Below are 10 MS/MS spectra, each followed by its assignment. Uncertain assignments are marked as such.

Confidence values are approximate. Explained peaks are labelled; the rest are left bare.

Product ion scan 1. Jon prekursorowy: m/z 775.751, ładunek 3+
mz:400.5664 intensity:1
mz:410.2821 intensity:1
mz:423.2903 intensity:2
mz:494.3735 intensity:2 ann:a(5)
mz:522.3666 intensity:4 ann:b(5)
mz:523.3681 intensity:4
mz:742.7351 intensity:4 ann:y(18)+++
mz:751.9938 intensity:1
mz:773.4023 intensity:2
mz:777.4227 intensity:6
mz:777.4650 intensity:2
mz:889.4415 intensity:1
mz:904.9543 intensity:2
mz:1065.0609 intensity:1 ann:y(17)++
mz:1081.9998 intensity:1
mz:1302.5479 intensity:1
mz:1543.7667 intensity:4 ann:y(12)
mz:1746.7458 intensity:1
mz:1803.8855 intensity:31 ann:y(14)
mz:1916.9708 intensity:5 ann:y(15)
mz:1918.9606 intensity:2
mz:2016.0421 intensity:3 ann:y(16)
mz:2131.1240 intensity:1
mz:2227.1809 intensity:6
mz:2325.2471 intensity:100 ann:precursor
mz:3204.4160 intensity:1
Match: VPLVIPYPQVW(diox)IHFVSNER, probability 0.30
Observed mass: 2324.231 Da

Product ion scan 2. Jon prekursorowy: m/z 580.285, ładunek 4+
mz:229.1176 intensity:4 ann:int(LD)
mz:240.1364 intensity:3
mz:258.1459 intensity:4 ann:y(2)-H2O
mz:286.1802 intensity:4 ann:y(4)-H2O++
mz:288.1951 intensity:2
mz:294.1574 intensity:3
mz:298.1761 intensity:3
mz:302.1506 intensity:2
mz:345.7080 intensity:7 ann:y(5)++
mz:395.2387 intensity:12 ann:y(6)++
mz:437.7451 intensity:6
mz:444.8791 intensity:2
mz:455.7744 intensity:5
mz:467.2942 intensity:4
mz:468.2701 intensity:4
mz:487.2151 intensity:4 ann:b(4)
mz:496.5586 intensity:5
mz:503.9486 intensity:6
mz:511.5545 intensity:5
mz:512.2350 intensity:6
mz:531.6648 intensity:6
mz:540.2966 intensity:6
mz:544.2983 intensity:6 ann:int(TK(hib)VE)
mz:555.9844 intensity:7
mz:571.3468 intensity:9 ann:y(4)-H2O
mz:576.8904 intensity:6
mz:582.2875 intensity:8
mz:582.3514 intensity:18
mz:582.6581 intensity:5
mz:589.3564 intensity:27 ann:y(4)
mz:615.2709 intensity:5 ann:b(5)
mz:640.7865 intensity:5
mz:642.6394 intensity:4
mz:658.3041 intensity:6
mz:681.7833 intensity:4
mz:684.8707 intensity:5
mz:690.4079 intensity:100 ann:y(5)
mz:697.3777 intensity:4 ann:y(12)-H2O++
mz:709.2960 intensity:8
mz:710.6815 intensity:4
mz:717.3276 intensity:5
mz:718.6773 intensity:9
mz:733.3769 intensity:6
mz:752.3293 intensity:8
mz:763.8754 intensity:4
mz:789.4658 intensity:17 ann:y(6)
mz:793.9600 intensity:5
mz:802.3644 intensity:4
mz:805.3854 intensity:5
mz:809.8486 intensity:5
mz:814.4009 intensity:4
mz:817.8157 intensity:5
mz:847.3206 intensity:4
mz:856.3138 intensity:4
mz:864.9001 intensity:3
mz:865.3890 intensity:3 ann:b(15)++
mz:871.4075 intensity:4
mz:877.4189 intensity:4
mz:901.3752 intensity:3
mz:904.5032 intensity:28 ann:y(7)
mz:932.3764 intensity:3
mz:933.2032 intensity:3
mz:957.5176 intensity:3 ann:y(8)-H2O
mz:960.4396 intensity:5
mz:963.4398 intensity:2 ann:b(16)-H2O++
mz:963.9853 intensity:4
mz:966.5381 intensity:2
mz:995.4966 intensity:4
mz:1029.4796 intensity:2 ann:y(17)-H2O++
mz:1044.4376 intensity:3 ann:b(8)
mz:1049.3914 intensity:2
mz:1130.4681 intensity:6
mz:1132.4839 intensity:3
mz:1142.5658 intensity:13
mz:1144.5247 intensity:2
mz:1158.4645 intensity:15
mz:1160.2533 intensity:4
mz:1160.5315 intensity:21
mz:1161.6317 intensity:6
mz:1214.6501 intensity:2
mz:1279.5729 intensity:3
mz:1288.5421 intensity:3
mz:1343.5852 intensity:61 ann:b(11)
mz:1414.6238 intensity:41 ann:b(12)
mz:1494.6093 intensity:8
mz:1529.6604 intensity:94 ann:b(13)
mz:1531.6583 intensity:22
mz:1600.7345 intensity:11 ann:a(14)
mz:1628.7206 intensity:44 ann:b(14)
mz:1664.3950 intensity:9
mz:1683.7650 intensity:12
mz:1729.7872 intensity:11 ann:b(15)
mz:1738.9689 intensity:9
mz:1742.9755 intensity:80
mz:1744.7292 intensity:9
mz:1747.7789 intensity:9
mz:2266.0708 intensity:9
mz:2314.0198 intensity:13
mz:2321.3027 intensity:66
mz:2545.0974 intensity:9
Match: NKEDQYEHLDAADVTK(hib)VEK, probability 0.40
Observed mass: 2317.111 Da

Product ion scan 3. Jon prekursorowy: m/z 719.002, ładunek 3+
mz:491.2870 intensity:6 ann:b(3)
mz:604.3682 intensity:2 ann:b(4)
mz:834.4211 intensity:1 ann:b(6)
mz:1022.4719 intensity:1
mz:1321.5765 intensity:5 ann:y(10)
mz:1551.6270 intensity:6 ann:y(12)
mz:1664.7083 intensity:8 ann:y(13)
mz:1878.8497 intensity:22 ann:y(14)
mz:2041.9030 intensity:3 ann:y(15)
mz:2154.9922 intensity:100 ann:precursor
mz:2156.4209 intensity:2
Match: IYK(hib)LDDPSC(cam)PRPEC(cam)YR, probability 0.40
Observed mass: 2153.984 Da

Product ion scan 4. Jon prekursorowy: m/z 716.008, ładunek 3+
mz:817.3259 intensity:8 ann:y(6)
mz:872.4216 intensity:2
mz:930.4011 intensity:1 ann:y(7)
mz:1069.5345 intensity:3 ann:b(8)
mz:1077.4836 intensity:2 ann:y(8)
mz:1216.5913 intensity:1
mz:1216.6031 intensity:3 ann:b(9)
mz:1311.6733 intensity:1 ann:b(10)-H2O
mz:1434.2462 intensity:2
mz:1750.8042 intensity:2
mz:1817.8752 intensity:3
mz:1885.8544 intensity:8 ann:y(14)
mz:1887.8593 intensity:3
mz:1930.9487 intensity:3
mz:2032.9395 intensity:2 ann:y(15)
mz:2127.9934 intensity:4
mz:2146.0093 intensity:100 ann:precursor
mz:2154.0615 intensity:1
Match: LFHAEQEK(hib)FLTC(cam)DEHR, probability 0.35
Observed mass: 2145.002 Da

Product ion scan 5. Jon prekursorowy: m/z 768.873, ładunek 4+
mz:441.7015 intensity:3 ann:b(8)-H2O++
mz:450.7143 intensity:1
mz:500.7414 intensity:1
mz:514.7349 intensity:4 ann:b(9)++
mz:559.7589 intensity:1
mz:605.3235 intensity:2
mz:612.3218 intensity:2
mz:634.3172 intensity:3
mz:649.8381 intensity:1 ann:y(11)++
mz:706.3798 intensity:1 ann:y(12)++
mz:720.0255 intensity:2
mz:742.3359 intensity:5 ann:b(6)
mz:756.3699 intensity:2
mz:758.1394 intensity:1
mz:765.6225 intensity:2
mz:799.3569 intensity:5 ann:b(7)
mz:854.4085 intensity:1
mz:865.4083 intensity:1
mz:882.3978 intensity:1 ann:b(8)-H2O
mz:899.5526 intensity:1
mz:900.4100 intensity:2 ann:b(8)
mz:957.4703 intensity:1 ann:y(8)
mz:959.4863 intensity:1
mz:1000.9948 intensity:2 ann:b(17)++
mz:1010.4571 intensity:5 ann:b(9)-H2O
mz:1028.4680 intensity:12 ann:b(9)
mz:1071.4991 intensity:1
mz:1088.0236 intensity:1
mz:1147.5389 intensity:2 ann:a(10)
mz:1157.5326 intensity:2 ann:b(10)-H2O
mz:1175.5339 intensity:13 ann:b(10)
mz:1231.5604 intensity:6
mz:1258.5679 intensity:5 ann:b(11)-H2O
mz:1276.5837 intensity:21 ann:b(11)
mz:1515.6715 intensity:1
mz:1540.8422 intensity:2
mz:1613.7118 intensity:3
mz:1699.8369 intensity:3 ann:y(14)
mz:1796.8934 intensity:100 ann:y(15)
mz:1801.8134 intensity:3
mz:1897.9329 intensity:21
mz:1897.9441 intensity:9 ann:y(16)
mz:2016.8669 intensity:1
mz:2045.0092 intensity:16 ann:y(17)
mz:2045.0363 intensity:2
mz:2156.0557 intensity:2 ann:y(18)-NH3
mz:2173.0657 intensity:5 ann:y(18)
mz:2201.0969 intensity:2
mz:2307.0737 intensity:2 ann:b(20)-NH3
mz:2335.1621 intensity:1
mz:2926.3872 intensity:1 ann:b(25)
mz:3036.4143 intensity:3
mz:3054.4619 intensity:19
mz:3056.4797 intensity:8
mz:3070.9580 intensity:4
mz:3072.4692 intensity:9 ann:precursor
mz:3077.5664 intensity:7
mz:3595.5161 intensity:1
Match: KYESAYGTQFTPC(cam)QLLLDHANNSSK(lac)K, probability 0.35
Observed mass: 3071.463 Da

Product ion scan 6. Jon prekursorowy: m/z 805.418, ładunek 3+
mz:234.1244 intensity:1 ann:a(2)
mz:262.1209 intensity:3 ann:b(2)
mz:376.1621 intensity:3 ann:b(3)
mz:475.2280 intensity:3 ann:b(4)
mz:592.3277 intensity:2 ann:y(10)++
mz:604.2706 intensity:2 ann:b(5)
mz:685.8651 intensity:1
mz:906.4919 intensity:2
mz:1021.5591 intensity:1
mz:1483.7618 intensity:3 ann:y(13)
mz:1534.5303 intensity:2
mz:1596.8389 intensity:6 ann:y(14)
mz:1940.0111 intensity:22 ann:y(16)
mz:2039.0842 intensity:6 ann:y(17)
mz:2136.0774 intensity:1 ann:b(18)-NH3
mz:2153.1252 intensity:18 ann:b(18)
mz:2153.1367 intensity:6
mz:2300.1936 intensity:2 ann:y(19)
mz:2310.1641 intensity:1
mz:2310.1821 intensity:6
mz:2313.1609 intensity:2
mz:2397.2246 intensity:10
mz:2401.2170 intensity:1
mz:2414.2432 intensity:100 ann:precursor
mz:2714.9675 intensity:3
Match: NFNVEK(hib)INGEWHTIILASDK, probability 0.40
Observed mass: 2413.232 Da

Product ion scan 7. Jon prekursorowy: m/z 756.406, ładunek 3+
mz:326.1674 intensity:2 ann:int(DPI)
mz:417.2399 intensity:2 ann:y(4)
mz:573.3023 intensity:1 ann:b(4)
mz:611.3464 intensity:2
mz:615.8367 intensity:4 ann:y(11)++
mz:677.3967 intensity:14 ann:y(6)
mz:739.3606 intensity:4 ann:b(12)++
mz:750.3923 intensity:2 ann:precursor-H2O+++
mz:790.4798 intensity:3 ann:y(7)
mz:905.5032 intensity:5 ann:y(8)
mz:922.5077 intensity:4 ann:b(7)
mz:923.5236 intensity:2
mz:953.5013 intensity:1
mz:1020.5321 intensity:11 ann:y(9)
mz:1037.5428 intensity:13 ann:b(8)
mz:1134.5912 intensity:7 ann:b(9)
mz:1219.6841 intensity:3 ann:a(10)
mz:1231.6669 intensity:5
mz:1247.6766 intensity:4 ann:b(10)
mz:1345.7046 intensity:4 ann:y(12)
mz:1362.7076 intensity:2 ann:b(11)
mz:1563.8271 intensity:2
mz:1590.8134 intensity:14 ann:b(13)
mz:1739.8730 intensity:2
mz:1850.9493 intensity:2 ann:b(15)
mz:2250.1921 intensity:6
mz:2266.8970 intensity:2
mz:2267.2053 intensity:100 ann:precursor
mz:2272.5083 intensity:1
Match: MNIK(hib)HLVDPIDDIFLAAQK, probability 0.85
Modified residues: hydroxyisobutyrylation on K4; Molecular formula: C103H167N25O30S; Monoisotopic mass: 2266.2031 Da; Observed mass: 2266.196 Da

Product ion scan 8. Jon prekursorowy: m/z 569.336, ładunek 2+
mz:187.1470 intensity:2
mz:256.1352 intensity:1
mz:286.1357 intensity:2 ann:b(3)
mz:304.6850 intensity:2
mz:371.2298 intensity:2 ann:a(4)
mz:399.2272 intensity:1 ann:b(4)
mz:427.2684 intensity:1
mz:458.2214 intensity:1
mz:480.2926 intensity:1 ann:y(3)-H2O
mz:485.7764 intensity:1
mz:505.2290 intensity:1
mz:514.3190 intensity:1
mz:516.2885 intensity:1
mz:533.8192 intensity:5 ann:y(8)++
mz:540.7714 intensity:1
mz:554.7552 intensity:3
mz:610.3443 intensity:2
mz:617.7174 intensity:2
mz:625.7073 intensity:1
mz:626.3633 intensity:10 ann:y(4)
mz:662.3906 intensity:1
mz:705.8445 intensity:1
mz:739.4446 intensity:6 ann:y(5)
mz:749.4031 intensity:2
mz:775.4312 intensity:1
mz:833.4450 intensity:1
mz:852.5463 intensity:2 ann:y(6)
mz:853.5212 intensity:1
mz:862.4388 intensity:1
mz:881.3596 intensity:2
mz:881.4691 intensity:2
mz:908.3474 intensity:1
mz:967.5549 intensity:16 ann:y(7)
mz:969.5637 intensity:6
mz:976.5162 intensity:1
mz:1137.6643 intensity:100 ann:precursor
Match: AVDLIQK(hib)HK, probability 0.60 / AVDLIQKHK(hib), probability 0.25
Same sequence; the site is what is uncertain.
Observed mass: 1136.657 Da

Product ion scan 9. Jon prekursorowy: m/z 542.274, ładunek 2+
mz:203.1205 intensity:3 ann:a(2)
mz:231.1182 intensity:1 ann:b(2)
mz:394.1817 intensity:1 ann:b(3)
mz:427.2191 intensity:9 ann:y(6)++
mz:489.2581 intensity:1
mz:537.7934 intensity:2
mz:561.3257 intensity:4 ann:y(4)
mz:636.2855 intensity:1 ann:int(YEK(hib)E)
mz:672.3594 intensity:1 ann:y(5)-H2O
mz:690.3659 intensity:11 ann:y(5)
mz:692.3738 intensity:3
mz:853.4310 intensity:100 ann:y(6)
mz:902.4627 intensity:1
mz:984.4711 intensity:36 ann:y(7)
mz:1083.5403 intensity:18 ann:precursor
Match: VMYEK(hib)EAK, probability 0.80 / VMYEKEAK(hib), probability 0.05
Same sequence; the site is what is uncertain.
Observed mass: 1082.533 Da

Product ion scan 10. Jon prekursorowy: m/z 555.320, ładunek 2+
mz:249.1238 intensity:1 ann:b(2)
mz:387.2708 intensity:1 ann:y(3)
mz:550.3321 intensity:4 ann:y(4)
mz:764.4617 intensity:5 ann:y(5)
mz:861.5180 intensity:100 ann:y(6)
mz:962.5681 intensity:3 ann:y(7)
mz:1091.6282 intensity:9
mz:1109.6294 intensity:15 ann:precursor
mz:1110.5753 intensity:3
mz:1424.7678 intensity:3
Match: FTPK(hib)YVLR, probability 0.90
Modified residues: hydroxyisobutyrylation on K4; Molecular formula: C54H84N12O13; Monoisotopic mass: 1108.6281 Da; Observed mass: 1108.625 Da

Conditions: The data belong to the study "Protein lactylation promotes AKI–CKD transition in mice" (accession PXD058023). The material is from Mus musculus. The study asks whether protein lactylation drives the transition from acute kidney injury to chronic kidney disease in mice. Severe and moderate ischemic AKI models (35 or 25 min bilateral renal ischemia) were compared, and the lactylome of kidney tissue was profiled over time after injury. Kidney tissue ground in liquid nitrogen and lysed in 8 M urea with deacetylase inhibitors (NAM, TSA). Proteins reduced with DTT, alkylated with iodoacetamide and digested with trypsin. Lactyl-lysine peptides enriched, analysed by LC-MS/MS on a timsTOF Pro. Enzyme: trypsin. Mass spectrometer used: timsTOF Pro. Multiply charged fragments may be listed at their singly charged m/z, since the data were charge-deconvoluted.